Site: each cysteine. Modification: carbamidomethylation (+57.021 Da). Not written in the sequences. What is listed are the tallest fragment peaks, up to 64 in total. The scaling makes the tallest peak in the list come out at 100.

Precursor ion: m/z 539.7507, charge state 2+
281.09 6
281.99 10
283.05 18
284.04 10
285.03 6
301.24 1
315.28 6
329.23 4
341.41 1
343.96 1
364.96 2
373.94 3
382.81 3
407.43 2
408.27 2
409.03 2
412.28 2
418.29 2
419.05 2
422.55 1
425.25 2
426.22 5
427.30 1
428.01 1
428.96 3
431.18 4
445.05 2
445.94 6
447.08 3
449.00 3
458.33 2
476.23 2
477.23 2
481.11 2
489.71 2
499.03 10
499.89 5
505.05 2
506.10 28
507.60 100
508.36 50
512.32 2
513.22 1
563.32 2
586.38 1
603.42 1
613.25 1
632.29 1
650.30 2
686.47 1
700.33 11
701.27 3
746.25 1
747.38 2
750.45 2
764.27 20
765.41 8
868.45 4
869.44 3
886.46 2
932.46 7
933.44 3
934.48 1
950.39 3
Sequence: RGDM[+15.9949]SSNPAK [high, 99%]
Modified residues: oxidation on M4 | Elemental formula: C41H71N15O17S | Calculated mass: 1077.4873 Da | Error: -0.4 ppm | Share of listed intensity explained: 13% | Protein match: Tenascin (TNC, P24821) | Position in protein: 877-886 | Neutral mass: 1077.487 Da
Assigned peaks: 315.28 [y3], 750.45 [y7], 329.23 [b3], 764.27 [b7], 932.46 [b9], 747.38 [b7-NH3], 765.41 [b7 13C], 933.44 [b9 13C]

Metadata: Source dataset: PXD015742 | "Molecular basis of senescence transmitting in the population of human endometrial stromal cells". organism=Homo sapiens. The study asks whether senescent human endometrial stromal cells transmit senescence to young cells through secreted factors. Conditioned media from young control cells and from H2O2-induced senescent cells were compared by shotgun secretome proteomics. Sample details: strain: endometrial stromal cells from menstrual blood; material: conditioned medium (secretome); treatment: sublethal H2O2 oxidative stress (senescent); time: 7 days after oxidative stress; medium: serum-free DMEM/F12, 16 h conditioning. Protease for the digest: trypsin. MS/MS acquired on LTQ Orbitrap Velos. Expect fragment mass errors of up to 0.5 m/z.